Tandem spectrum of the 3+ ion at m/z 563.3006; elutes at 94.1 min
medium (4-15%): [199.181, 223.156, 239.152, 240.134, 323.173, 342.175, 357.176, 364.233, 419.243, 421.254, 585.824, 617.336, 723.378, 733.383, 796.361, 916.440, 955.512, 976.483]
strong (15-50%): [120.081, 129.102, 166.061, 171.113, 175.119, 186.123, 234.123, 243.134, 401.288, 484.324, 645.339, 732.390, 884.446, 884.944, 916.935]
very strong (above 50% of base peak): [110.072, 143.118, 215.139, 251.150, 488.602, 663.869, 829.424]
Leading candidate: LENVQKFPSPEMIR
How sure: 0.99
Also possible: n/a
Formula: C75H122N20O22S | Calculated monoisotopic mass: 1686.8763 Da | Precursor error: +2.2 ppm | Explained intensity: 30% | Bonds covered: 7 of 13 | Neutral mass: 1686.880 Da | Residues the ladder does not order: L1-E2, V4-K6, P8-S9, P10-E11, M12-I13
Peak identities:
829.424 y7
215.139 a2
645.339 y5
120.081 Imm-F
243.134 b2
175.119 y1
323.173 y5^2+
976.483 y8
342.175 int. NVQ
723.378 y12^2+
357.176 b3
419.243 y3

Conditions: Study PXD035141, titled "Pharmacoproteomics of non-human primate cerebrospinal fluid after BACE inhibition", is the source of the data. Sampled organism(s): Macaca mulatta. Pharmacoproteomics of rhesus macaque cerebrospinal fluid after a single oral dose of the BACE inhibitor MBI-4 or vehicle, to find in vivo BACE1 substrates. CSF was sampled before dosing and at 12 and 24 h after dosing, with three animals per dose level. CSF (50 µL) digested with LysC and trypsin by FASP, desalted on C18 STAGE tips. 1 µg peptides on EASY-nLC 1000, 50 cm C18 column, 270 min gradient, Q Exactive, top 10 fragmentation, label-free quantification. Conditions of this sample: material: cerebrospinal fluid. Protease used: trypsin. Spectra from Q Exactive, fragmentation method HCD.